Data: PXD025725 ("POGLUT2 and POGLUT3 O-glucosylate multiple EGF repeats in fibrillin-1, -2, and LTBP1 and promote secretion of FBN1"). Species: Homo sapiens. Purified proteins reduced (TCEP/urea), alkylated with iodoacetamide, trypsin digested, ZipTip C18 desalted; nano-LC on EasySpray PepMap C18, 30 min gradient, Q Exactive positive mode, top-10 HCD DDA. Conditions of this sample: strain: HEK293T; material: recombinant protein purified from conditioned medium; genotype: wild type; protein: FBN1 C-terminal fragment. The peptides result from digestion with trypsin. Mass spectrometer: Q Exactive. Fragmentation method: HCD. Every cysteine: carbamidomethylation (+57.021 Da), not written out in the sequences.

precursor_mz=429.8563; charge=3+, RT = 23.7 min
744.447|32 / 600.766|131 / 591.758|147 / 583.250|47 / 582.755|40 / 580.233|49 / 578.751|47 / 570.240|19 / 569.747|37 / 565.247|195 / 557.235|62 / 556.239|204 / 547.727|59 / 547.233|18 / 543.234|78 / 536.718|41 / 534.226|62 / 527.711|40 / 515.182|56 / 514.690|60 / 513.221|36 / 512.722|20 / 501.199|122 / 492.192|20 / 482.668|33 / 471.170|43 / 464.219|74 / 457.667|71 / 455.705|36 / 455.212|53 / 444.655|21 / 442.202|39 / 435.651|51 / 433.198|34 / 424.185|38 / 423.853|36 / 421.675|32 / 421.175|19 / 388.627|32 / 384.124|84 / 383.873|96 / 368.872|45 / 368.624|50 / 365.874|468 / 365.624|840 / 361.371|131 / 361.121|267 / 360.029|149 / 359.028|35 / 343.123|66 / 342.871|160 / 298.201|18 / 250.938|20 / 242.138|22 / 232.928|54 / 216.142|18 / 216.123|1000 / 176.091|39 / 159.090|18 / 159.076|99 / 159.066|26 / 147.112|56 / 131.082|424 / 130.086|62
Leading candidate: not identified